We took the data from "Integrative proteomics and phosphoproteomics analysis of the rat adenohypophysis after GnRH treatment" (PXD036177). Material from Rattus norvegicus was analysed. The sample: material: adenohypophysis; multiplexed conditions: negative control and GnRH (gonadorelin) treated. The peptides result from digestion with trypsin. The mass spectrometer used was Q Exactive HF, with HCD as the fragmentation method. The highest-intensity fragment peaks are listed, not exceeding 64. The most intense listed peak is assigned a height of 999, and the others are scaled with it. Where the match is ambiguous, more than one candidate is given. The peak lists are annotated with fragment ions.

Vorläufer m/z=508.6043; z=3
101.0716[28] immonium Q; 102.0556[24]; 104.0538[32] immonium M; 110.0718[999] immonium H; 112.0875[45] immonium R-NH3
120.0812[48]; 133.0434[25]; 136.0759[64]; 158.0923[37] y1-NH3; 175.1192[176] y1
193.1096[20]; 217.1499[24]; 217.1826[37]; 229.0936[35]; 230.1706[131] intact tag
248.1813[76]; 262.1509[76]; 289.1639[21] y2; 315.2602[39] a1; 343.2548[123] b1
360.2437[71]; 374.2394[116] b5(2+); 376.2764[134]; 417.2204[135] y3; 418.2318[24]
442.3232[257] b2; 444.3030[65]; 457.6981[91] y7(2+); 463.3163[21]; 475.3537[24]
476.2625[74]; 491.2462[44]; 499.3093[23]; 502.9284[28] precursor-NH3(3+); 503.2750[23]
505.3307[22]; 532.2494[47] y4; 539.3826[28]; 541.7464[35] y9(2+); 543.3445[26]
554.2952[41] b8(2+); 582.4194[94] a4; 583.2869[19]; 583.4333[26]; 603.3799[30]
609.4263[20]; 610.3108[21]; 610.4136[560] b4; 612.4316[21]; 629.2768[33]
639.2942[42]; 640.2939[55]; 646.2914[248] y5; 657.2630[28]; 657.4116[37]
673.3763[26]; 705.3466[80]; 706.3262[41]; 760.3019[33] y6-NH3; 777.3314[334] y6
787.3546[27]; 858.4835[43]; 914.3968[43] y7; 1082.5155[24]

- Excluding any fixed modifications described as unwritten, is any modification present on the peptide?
  Yes, this peptide has a TMT 6/10/11-plex tag on the N-terminus.

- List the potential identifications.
  * (tmt)-IVPAHMNDQNR (almost certain)

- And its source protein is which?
  Mannosyltransferase (Alg9, A0ABK0LJG1), residues 947 to 957; number of other genes with the same peptide: 1.